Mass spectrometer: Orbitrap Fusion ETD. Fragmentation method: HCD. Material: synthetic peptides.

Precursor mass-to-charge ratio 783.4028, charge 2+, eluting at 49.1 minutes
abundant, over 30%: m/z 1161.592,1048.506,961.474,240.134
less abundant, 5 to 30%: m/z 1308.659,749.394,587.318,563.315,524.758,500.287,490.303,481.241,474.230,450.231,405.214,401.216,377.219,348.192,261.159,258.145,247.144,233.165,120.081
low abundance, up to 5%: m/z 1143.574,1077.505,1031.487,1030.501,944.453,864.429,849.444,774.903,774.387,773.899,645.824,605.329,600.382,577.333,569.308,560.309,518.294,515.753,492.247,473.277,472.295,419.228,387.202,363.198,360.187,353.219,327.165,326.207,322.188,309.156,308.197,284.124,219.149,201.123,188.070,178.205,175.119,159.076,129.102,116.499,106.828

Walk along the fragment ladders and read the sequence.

The precursor ion at m/z 783.4028 carries charge 2+, so its neutral mass is 1564.791 Da.

Here is the y series, read from the C-terminus and starting from water plus a proton (19.018):
y1 175.119: +156.101 = R
y3 363.198: +188.079 = a gap, perhaps G + M, or S + T
y4 450.231: +87.033 = S
y5 563.315: +113.084 = L/I
y6 749.394: +186.079 = W
y7 864.429: +115.035 = D
y8 961.474: +97.045 = P
y9 1048.506: +87.032 = S
y10 1161.592: +113.086 = L/I
y11 1308.659: +147.067 = F
Last y ion to whole peptide (MH+): 257.14 = a gap, perhaps E + K, or R + T

The b ladder begins at 1.007 (a proton) and is read from the N-terminus:
b2 159.076: +158.069 = a gap, perhaps A + S, or G + T
b3 258.145: +99.069 = V
b4 405.214: +147.069 = F
b5 518.294: +113.080 = L/I
b6 605.329: +87.035 = S

Result: <158.069>VFLSPDWLS<188.079>R, incomplete where a mass is shown. L is written for L/I.

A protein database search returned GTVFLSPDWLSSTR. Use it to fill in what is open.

Gap 158.069 -> GT (158.069)
Gap 188.079 -> ST (188.080)
Calculated mass 1564.789 Da; observed 1564.791 Da.

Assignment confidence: high
Labelled peaks:
m/z 175.119: y1
m/z 363.198: y3
m/z 450.231: y4
m/z 563.315: y5
m/z 749.394: y6
m/z 864.429: y7
m/z 961.474: y8
m/z 481.241: y8²⁺
m/z 1048.506: y9
m/z 524.758: y9²⁺
m/z 1161.592: y10
m/z 1308.659: y11
m/z 159.076: b2
m/z 258.145: b3
m/z 405.214: b4
m/z 518.294: b5
m/z 605.329: b6
m/z 944.453: y8-NH3
m/z 1030.501: y9-H2O
m/z 1031.487: y9-NH3
m/z 515.753: y9-H2O²⁺
m/z 1143.574: y10-H2O
m/z 645.824: y11-H2O²⁺
m/z 240.134: b3-H2O
m/z 387.202: b4-H2O
m/z 500.287: b5-H2O
m/z 587.318: b6-H2O
m/z 377.219: a4
m/z 490.303: a5
m/z 577.333: a6
m/z 201.123: internal-TV
m/z 219.149: internal-VF-CO
m/z 233.165: internal-FL-CO
m/z 247.144: internal-VF
m/z 261.159: internal-FL
m/z 348.192: internal-TVF
m/z 474.230: internal-WLSS
m/z 120.081: imm. F